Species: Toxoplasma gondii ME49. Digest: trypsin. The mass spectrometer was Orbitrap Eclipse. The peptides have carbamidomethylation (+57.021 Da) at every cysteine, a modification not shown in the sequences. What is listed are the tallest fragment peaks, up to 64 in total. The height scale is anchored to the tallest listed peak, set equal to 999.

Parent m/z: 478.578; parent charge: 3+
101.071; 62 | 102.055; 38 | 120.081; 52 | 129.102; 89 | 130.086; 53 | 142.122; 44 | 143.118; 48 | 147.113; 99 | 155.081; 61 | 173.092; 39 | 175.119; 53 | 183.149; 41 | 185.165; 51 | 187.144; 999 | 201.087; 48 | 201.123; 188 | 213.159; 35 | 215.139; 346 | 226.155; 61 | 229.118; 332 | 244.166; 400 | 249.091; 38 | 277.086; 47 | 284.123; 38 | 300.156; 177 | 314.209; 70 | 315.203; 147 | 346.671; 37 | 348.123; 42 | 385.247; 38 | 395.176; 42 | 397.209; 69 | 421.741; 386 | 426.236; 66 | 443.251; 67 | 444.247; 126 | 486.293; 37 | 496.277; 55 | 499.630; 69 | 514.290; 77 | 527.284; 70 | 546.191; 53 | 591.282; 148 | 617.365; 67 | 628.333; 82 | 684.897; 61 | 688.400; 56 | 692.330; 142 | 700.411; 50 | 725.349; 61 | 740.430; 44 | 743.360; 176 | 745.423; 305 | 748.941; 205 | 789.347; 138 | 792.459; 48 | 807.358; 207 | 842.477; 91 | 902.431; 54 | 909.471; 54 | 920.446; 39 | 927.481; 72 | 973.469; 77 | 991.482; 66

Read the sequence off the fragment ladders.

In neutral form, the 3+ precursor at m/z 478.578 has a mass of 1432.712 Da.

y series, reading in from the C-terminus, initial value water plus a proton (19.018):
y1 147.113: +128.095 = K
y2 244.166: +97.053 = P
y3 315.203: +71.037 = A
y4 444.247: +129.044 = E
y5 591.282: +147.035 = M(+15.99)
y6 692.330: +101.048 = T
y7 807.358: +115.028 = D
y8 920.446: +113.088 = L/I
y9 991.482: +71.036 = A
Step from the last y ion to MH+: 442.24 = unidentified residues

b ions: N-terminus first, starting mass one proton (1.007):
b2 215.139: +214.132 = a gap (could be L/I + T, in either order)
b3 314.209: +99.070 = V
b4 443.251: +129.042 = E
b5 514.290: +71.039 = A

Reading, N- to C-terminus: (214.132 Da)VEALDTM[Oxidation]EAPK (unresolved stretches are given as masses). L stands for leucine or isoleucine, which have the same mass.

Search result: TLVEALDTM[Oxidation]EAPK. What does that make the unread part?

The gap of 214.132 is TL, calculated 214.132.
The peptide's calculated mass is 1432.712 Da.

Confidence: 99%
Peaks accounted for: 102.06 -> immonium E, 129.10 -> y1-H2O, 130.09 -> y1-NH3, 147.11 -> y1, 173.09 -> internal EA-CO, 185.17 -> internal LV-CO, 187.14 -> a2, 201.09 -> internal EA, 201.12 -> internal VE-CO, 213.16 -> internal LV, 215.14 -> b2, 226.16 -> y2-H2O, 229.12 -> internal VE, 244.17 -> y2, 249.09 -> internal TM[Oxidation], 277.09 -> internal M[Oxidation]E, 300.16 -> internal VEA, 314.21 -> b3, 315.20 -> y3, 346.67 -> y6++, 348.12 -> internal M[Oxidation]EA, 395.18 -> y7-H2O++, 426.24 -> y4-H2O, 443.25 -> b4, 444.25 -> y4, 486.29 -> a5, 496.28 -> b5-H2O, 514.29 -> b5, 527.28 -> y5-CH4SO, 591.28 -> y5, 628.33 -> y6-CH4SO, 692.33 -> y6, 743.36 -> y7-CH4SO, 789.35 -> y7-H2O, 807.36 -> y7, 902.43 -> y8-H2O, 920.45 -> y8, 927.48 -> y9-CH4SO, 973.47 -> y9-H2O, 991.48 -> y9
Probable second peptide in the scan: LPGASELLR, 2+, precursor 478.28. Ions: 175.12 -> y1, 617.37 -> y5, 688.40 -> y6, 745.42 -> y7, 842.48 -> y8